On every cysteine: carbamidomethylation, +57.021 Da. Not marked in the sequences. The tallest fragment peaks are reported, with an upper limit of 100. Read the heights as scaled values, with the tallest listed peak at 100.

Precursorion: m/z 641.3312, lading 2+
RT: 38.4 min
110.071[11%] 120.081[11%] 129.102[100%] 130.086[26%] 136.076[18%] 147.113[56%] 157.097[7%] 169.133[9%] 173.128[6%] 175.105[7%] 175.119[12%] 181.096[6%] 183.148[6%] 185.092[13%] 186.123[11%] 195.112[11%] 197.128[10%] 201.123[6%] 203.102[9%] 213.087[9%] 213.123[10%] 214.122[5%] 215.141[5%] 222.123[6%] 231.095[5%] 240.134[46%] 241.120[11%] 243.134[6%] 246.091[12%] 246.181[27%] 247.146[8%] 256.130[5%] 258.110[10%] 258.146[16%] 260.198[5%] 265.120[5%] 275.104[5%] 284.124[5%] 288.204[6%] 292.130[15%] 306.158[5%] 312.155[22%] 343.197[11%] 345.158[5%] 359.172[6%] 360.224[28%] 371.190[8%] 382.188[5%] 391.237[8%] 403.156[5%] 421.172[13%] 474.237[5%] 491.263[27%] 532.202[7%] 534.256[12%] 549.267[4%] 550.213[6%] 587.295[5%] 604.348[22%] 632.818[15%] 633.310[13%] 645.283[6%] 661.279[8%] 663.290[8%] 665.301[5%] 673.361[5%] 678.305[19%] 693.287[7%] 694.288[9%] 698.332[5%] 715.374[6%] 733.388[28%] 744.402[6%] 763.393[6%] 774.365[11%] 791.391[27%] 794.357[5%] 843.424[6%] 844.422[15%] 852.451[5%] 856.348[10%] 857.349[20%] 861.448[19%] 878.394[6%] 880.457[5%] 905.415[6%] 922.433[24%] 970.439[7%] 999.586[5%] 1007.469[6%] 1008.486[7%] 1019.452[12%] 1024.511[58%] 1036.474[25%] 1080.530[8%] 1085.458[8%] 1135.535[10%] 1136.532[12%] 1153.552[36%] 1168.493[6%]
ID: KEYQELMNVK (99%)
PTMs: none
Chemical formula: C56H92N14O18S
Calculated mass: 1280.6435 Da
Error: +3.4 ppm
Share of listed intensity explained: 66%
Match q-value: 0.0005
Measured neutral mass: 1280.648 Da
Specificity: one end was not made by the enzyme
Peak identities:
- y_1-H2O, 129.102
- y_1-NH3, 130.086
- imm Y, 136.076
- y_1, 147.113
- b_2-H2O, 240.134
- b_2-NH3, 241.120
- int. EL, 243.134
- int. MN, 246.091
- y_2, 246.181
- int. QE, 258.110
- b_2, 258.146
- int. YQ, 292.130
- y_3-NH3, 343.197
- int. MNV, 345.158
- int. LMN, 359.172
- y_3, 360.224
- int. QEL, 371.190
- int. EYQ, 421.172
- y_4-NH3, 474.237
- y_4, 491.263
- int. YQEL, 534.256
- b_4, 549.267
- int. EYQE, 550.213
- y_5, 604.348
- parent-NH3^2, 632.818
- b_5-NH3, 661.279
- b_5, 678.305
- y_6-H2O, 715.374
- y_6, 733.388
- a_6, 763.393
- b_6-NH3, 774.365
- b_6, 791.391
- y_7-NH3, 844.422
- y_7, 861.448
- b_7, 922.433
- a_8, 1008.486
- b_8-NH3, 1019.452
- y_8, 1024.511
- b_8, 1036.474
- b_9, 1135.535
- y_9-NH3, 1136.532
- y_9, 1153.552

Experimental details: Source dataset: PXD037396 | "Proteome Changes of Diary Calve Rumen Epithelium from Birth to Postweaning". The sample material stems from Bos taurus. Sample conditions: strain: Holstein; material: rumen epithelium. Digestion enzyme: trypsin. MS2 spectra: HCD, acquired on Q Exactive HF.